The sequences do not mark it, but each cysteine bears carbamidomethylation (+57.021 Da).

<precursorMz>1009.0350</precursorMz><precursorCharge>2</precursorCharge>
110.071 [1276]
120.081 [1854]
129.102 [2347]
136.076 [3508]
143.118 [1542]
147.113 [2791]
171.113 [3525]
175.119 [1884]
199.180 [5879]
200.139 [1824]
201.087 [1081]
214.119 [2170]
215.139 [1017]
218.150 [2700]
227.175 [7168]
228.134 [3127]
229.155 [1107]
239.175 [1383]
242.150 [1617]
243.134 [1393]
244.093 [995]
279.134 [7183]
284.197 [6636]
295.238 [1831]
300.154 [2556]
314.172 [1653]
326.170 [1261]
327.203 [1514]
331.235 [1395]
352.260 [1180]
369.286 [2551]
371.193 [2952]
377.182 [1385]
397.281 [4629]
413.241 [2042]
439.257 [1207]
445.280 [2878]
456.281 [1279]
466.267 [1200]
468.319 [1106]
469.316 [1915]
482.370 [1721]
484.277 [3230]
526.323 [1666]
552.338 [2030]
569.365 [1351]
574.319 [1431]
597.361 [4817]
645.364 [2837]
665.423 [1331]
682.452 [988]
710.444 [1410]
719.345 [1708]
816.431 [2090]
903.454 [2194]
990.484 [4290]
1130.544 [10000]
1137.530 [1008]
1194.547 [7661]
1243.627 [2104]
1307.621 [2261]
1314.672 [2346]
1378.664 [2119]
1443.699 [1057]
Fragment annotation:
y1-H2O 129.102
y1 147.113
a2 199.180
y2-H2O 200.139
y2 218.150
b2 227.175
int(ALG) 242.150
int(LLG) 284.197
int(GLE) 300.154
int(LEA) 314.172
y3 331.235
a4 369.286
int(GLEA) 371.193
b4 397.281
int(LGLE) 413.241
y4 445.280
y5 574.319
y6 645.364
a7 682.452
b7 710.444
y9 903.454
y10 990.484
y12-CH4SO 1130.544
y11 1137.530
y12 1194.547
y13-CH4SO 1243.627
y13 1307.621
y14-CH4SO 1314.672
y14 1378.664
y15-CH4SO 1443.699
Best candidate: LLLGLEALGM[Oxidation]SSGNAENLAK
Est. probability: 0.98
Modifications: oxidation on M10; Formula: C86H149N23O30S; Precursor mass error: -0.3 ppm; Share of listed intensity explained: 58%; Source protein: Uroporphyrinogen-III synthase (LOC126910906, A0A2H1VCC3); Observed mass: 2016.055 Da; Stretches of unproven order: L3-G4, L5-E6, S12-N14

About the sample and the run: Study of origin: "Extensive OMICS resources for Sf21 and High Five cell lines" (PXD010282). The study covers Spodoptera frugiperda and Trichoplusia ni. Sample details: strain: Sf21; material: cells; extract: tryptic peptides, high pH reversed-phase prefractionated; method: MaxQuant Andromeda peak list, HCD FTMS. Peptides were produced with trypsin as the protease. Fragments with a clear isotope pattern were recalculated as singly charged ions.